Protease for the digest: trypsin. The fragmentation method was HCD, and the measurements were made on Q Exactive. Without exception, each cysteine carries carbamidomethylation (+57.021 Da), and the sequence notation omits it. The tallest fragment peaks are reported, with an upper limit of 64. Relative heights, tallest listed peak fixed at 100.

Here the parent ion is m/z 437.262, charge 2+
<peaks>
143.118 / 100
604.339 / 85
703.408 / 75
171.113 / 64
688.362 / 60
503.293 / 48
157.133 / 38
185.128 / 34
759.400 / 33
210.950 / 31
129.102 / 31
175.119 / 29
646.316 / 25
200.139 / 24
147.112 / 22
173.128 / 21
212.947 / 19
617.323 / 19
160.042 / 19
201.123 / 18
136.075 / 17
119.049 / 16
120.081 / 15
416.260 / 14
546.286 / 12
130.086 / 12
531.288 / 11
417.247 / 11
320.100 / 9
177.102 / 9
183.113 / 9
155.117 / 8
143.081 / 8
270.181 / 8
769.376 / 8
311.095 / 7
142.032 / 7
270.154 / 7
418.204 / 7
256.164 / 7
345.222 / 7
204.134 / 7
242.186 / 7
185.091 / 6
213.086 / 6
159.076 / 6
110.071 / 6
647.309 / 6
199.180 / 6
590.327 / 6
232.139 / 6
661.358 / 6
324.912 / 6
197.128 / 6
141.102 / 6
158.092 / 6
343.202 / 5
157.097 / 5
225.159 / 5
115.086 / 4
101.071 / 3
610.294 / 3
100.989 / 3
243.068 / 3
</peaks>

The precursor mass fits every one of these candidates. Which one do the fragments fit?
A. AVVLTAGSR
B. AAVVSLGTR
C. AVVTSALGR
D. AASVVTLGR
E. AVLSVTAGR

Answer: C

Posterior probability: 99%
Annotated peaks: a2 (143.118) | y6 (604.339) | y7 (703.408) | b2 (171.113) | y5 (503.293) | int. AL-CO (157.133) | int. AL (185.128) | y1 (175.119) | int. VT-CO (173.128) | int. VT (201.123) | y4 (416.260) | int. VT-H2O (183.113) | b3 (270.181) | y3 (345.222) | a3 (242.186) | int. SA (159.076) | y2 (232.139) | y1-NH3 (158.092) | y7-H2O 2+ (343.202)